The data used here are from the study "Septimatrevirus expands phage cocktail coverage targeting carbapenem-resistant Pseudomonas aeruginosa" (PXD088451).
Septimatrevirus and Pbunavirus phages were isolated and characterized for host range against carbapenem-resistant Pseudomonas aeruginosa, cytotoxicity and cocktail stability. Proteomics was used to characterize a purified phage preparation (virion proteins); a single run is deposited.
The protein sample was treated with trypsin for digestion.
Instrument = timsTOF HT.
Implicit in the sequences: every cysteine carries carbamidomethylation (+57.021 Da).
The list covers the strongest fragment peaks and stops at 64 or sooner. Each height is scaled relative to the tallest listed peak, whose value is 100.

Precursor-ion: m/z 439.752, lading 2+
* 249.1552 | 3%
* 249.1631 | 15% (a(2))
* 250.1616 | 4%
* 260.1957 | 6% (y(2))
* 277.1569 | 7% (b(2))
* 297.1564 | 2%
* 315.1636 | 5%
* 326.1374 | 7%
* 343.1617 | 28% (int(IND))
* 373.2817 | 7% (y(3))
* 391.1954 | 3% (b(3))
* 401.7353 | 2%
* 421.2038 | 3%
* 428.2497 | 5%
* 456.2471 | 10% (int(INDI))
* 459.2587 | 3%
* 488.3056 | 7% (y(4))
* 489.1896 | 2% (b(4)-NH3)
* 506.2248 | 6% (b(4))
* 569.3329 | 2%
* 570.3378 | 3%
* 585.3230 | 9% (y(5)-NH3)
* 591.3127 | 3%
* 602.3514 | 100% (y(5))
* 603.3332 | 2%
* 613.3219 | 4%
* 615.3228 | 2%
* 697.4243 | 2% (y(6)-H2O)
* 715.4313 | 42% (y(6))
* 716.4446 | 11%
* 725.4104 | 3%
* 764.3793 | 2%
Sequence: YINDIIK - 99%
Chemical formula: C41H67N9O12
Cleavages seen: 5 of 6
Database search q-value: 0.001
Specificity: one end was not made by the enzyme
Stretches of unproven order: I6-K7